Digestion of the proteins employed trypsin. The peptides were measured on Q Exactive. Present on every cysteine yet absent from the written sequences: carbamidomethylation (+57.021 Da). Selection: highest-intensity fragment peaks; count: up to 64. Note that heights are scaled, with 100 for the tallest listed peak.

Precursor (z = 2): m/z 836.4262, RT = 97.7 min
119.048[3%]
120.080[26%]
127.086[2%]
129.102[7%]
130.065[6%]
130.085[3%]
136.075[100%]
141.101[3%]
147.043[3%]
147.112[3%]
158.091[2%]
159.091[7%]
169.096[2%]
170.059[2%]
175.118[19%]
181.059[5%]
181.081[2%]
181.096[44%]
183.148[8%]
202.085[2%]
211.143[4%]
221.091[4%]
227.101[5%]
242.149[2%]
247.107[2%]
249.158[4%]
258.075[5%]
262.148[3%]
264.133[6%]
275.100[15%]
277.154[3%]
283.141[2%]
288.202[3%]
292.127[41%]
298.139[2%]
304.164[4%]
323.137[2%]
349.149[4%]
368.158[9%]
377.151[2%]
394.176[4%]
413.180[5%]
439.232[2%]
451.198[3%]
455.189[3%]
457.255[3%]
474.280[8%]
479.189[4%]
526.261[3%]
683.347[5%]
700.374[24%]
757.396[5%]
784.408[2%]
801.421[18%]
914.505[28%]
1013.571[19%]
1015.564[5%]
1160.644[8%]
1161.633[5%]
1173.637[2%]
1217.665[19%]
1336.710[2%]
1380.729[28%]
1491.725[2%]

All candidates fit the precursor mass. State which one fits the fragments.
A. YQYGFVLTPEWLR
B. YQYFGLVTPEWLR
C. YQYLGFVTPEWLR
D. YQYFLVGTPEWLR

A
Looking at matched b and y ions, we get 12 for A, 10 for B, 9 for C and 9 for D.

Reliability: 99%
Fragment matches:
ion	m/z
y1	175.118
y2	288.202
y3	474.280
y5	700.374
y6	801.421
y7	914.505
y8	1013.571
y9	1160.644
y10	1217.665
y11	1380.729
b2	292.127
b3	455.189
y1-NH3	158.091
y3-NH3	457.255
y5-NH3	683.347
b2-NH3	275.100
a2	264.133
int. YG	221.091
int. PE	227.101
int. GFV	304.164
int. QYG	349.149
int. YGF	368.158
int. PEW	413.180
int. PEWL	526.261
imm F	120.080
imm Y	136.075
imm W	159.091